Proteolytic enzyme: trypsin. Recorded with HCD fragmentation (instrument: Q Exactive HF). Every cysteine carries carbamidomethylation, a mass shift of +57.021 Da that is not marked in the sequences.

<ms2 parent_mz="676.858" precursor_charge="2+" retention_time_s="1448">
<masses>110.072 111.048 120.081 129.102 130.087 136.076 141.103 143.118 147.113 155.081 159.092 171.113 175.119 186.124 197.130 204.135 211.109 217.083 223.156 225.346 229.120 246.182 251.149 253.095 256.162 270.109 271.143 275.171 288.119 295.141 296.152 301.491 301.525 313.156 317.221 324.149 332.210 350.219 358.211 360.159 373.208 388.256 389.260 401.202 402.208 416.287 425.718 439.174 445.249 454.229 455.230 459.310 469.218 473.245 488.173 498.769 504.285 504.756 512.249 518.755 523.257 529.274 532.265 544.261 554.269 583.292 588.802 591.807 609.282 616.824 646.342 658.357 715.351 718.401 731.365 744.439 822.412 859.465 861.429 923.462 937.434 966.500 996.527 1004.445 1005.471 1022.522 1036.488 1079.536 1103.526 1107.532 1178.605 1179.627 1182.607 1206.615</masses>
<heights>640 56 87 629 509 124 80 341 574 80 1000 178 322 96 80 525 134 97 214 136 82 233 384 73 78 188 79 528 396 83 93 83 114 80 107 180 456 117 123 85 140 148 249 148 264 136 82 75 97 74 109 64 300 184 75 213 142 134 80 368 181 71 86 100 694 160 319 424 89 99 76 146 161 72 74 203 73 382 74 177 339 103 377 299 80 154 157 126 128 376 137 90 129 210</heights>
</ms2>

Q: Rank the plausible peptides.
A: AVWHDGRDVAVK (confidence 0.99)

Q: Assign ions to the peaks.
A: Imm-W = 159.092, b10^2 = 554.269, Imm-H = 110.072, y1-18 = 129.102, y1 = 147.113, y1-17 = 130.087, y10^2 = 591.807, y8 = 859.465, y9 = 996.527, b10 = 1107.532, b9^2 = 518.755, a2 = 143.118, b8 = 937.434, b8^2 = 469.218, y2 = 246.182, y9^2 = 498.769, b11 = 1206.615, y7 = 744.439, int WH = 324.149, b2 = 171.113, y10-17^2 = 583.292, b9 = 1036.488, a11 = 1178.605, y4 = 416.287, y10 = 1182.607, a10 = 1079.536, y3 = 317.221, int WH-28 = 296.152, b5 = 609.282, int WHD = 439.174, b7 = 822.412, int HD = 253.095

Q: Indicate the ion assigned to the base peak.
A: m/z 159.092 is Imm-W: the immonium ion of tryptophan.